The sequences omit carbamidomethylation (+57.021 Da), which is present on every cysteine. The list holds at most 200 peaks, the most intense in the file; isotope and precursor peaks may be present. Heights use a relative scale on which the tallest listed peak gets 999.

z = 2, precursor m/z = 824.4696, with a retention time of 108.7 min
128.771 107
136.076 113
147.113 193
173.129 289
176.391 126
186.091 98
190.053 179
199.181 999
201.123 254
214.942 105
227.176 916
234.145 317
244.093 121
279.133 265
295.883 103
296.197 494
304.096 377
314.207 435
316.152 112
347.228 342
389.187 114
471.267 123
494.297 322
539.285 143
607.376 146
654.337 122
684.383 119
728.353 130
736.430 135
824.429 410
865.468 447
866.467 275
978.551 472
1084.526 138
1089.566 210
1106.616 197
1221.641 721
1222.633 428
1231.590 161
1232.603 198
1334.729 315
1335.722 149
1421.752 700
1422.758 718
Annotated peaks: 199.181 a2 | 227.176 b2 | 1221.641 y10 | 1422.758 y12+i | 1421.752 y12 | 296.197 b3-H2O | 978.551 y8 | 865.468 y7 | 314.207 b3 | 347.228 y3 | 494.297 y4 | 234.145 y2 | 1334.729 y11 | 173.129 LS-CO internal | 866.467 y7+i | 201.123 LS internal | 1106.616 y9 | 147.113 y1 | 1335.722 y11+i | 607.376 y5 | 736.430 y6 | 244.093 DQ internal | 316.152 SID internal
ID: ILSIDQLEELFLSK, 90%
Theoretical neutral mass: 1646.9131 Da | Error: +7.0 ppm | Backbone bonds with an ion: 12 of 13 | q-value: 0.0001 | Protein: Large subunit GTPase 1 (LSG1, P53145) | Location: 307-320 | Neutral mass: 1646.925 Da | Stretches of unproven order: none

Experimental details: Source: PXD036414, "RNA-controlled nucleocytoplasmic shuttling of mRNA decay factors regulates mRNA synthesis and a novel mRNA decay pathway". Derived from Saccharomyces cerevisiae. Experimental condition: treatment: anti-FLAG pull-down (bait Xrn1-FLAG); extract: SDS-PAGE in-gel tryptic digest. Proteins were cut into peptides with trypsin. Which instrument and fragmentation? Q Exactive and HCD.